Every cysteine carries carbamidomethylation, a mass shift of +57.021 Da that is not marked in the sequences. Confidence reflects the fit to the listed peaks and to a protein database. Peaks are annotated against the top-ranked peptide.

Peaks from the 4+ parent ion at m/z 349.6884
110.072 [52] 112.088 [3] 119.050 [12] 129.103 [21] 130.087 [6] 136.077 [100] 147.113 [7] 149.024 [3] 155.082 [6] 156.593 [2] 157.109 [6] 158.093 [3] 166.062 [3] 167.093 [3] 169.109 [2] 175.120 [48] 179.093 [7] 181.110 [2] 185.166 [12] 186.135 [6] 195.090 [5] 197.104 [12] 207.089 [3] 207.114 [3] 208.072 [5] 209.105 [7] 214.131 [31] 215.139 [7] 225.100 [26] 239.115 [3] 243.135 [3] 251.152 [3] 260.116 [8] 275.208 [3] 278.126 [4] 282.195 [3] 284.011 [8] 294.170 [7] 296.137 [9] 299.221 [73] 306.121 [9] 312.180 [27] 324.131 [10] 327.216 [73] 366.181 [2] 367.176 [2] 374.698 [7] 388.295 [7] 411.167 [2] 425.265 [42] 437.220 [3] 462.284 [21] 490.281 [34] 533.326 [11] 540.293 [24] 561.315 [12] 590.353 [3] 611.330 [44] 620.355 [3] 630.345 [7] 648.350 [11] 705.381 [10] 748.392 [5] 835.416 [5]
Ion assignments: y1 175.120, y2 312.180, y2^2+ 156.593, y3 425.265, y4 540.293, y5 611.330, y6 748.392, y6^2+ 374.698, y7 835.416, b2 214.131, b3 327.216, b4 490.281, b5 561.315, b6 648.350, y1-H2O 157.109, y1-NH3 158.093, y2-H2O 294.170, y6-NH3^2+ 366.181, b2-NH3 197.104, b6-H2O 630.345, a2 186.135, a3 299.221, a4 462.284, a5 533.326, a6 620.355, int HA-CO 181.110, int SH-H2O 207.089, int HA 209.105, int SH 225.100, int LH 251.152, int ASH-H2O 278.126, int ASH 296.137, int HAD 324.131, int ASHA 367.176, int SHAD 411.167, int HADL 437.220, imm. H 110.072, imm. R-NH3 112.088, imm. Y 136.077
Putative peptide: RGLYASHADLHR 0.99
PTMs: none
Error: +5.6 ppm
Bonds covered: 10 of 11
Organism: Homo sapiens
Observed mass: 1394.724 Da

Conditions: Organism: Homo sapiens. The spectra were recorded with HCD fragmentation.